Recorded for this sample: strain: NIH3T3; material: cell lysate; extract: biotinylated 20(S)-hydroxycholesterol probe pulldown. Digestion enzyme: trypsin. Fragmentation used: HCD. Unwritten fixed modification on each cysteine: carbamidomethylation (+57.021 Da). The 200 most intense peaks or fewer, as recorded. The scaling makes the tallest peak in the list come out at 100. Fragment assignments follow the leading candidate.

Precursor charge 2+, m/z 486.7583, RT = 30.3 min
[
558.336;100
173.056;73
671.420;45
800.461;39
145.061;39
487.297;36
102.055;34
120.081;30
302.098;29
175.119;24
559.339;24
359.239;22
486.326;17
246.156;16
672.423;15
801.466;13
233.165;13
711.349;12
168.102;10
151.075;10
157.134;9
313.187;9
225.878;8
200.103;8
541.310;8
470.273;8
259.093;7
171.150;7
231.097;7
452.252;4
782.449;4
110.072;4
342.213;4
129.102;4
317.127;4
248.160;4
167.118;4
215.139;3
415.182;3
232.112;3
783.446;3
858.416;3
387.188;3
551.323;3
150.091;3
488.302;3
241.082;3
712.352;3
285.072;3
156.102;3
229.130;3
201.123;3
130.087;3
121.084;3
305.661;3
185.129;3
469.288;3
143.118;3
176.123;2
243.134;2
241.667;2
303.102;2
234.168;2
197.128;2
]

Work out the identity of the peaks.
175.119 y1, 246.156 y2, 359.239 y3, 558.336 y5, 671.420 y6, 800.461 y7, 173.056 b1, 302.098 b2, 415.182 b3, 229.130 y2-NH3, 342.213 y3-NH3, 469.288 y4-H2O, 470.273 y4-NH3, 541.310 y5-NH3, 782.449 y7-H2O, 145.061 a1, 387.188 a3, 157.134 IA-CO internal, 185.129 IA internal, 200.103 AQ internal, 215.139 EI-CO internal, 243.134 EI internal, 313.187 IAQ internal, 102.055 immonium E, 176.123 y1 13C, 303.102 b2 13C, 559.339 y5 13C, 672.423 y6 13C, 783.446 y7-H2O 13C, 801.466 y7 13C

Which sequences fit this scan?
{"[Carbamyl]-EEIAQLAR": "90%"}

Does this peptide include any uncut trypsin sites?
Missed sites: 0.